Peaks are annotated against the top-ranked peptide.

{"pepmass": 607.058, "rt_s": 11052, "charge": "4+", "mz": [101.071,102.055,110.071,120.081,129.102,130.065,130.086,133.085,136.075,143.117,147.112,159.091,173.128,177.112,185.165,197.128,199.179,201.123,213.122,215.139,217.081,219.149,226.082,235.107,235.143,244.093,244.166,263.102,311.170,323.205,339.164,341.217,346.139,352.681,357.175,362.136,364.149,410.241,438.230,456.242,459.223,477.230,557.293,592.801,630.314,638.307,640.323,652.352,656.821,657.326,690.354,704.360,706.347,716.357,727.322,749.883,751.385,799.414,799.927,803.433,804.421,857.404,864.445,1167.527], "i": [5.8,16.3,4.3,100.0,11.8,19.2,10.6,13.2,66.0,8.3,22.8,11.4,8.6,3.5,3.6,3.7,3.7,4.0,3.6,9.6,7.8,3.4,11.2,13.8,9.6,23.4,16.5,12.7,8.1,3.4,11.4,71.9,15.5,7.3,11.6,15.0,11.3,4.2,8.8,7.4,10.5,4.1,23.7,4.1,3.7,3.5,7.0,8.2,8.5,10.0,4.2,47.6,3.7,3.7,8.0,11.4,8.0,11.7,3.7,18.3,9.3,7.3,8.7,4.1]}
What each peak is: 147.112: y1 +K; 244.166: y2 +P; 341.217: y3 +P; 557.293: y5 +SE; 704.360: y6 +F; 352.681: y6++; 803.433: y7 +V; 749.883: y12++; 799.414: y13++ +V; 657.326: y16+++ +NEE; 690.354: y17+++ +V; 244.093: b2 +EN; 357.175: b3 +L; 456.242: b4 +V; 592.801: b10++; 656.821: b11++ +Q; 129.102: y1-H2O; 130.086: y1-NH3; 323.205: y3-H2O; 226.082: b2-H2O; 339.164: b3-H2O; 438.230: b4-H2O; 102.055: a1; 173.128: internal VT-CO; 201.123: internal VT; 217.081: internal SE; 235.107: internal FS; 346.139: internal FSE-H2O; 364.149: internal FSE; 101.071: Q immonium; 120.081: F immonium; 136.075: Y immonium
Interpretation: ENLVNEEVTRQFYVFSEPPK [99%]
PTMs: none | Calculated mass: 2424.1961 Da | Bonds covered: 13 of 19 | Observed mass: 2424.203 Da

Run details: Species: Homo sapiens. Sample details: material: colorectal tissue, microdissected cells (FFPE); clinical group: normal mucosa. Enzyme used for proteolysis: trypsin. The data were collected using HCD fragmentation.